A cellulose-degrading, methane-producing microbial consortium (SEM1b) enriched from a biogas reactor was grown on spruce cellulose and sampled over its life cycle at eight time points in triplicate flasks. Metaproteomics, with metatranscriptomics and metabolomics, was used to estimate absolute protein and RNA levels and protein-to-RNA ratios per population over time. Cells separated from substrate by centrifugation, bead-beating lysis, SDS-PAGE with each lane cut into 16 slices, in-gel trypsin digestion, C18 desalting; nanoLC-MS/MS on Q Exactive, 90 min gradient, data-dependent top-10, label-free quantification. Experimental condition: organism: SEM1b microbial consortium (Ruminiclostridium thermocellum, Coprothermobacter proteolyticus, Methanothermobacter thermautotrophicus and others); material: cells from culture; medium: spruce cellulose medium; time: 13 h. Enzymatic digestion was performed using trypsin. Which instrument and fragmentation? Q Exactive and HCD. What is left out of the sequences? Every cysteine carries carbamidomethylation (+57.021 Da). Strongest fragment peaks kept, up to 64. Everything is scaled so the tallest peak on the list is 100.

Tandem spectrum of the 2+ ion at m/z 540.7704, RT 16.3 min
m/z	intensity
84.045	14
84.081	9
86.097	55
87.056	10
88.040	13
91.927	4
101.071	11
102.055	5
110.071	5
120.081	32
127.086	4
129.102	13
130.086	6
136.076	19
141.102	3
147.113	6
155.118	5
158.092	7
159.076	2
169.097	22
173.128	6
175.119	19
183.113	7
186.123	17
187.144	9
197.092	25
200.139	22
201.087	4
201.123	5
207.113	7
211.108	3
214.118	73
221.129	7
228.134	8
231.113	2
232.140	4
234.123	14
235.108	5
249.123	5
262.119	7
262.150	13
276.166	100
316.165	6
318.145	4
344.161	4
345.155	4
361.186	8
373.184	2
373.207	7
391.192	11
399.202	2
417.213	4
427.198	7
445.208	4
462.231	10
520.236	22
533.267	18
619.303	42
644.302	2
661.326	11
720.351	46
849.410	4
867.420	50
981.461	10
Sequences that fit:
#1 LSW[+3.9949]AVDETR | 0.90
Precursor mass error: +1.4 ppm
Share of listed intensity explained: 35%
Bonds covered: 5 of 8
Source protein: Pyrimidine-nucleoside phosphorylase (pdp, F4LQW7)
Species: Tepidanaerobacter acetatoxydans
Identified fragments: 175.12: y1, 276.17: y2, 520.24: y4, 619.30: y5, 201.12: b2, 462.23: b4, 158.09: y1-NH3, 183.11: b2-H2O, 373.18: b3-H2O, 173.13: a2, 361.19: int(W[+3.9949]AV), 84.05: immonium E-H2O, 86.10: immonium L/I, 88.04: immonium D, 102.06: immonium E